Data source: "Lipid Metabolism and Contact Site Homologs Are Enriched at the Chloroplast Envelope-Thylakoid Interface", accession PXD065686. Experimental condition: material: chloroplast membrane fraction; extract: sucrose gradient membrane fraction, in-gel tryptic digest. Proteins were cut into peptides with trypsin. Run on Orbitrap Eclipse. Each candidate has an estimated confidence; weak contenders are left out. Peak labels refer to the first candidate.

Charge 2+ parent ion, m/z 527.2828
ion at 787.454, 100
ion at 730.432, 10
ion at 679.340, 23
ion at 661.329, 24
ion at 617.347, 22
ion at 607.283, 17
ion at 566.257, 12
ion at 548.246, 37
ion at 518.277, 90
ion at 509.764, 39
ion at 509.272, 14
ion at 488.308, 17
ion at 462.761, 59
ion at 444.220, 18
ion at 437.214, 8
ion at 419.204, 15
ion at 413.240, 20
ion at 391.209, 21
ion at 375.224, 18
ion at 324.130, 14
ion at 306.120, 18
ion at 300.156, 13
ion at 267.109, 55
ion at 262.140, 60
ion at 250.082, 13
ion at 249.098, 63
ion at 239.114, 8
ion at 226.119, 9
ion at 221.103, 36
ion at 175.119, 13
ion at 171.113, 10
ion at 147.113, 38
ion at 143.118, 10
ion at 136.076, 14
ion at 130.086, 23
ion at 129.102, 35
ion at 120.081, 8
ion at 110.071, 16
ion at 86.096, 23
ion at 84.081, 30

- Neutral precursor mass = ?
  Using (m/z − 1.00728) × 2, the mass is 1052.551 Da.

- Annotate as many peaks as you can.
  * 147.11 = y1 +K
* 262.14 = y2 +D
* 375.22 = y3 +I
* 488.31 = y4 +L
* 617.35 = y5 +E
* 730.43 = y6 +I
* 787.45 = y7 +G
* 462.76 = y8^2+ +H
* 267.11 = b2 +EH
* 324.13 = b3 +G
* 437.21 = b4 +I
* 566.26 = b5 +E
* 679.34 = b6 +L
* 129.10 = y1-H2O
* 130.09 = y1-NH3
* 249.10 = b2-H2O
* 306.12 = b3-H2O
* 419.20 = b4-H2O
* 548.25 = b5-H2O
* 661.33 = b6-H2O
* 239.11 = a2
* 518.28 = precursor-H2O^2+
* 143.12 = int GI-CO
* 171.11 = int GI
* 300.16 = int GIE
* 413.24 = int GIEL
* 84.08 = K-NH3 immonium
* 86.10 = L/I immonium
* 110.07 = H immonium

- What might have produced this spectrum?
  EHGIELIDK
Match confidence: 0.99

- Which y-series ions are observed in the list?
  y1, y2, y3, y4, y5, y6, y7 and y8.

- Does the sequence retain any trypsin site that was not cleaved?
  The peptide contains none.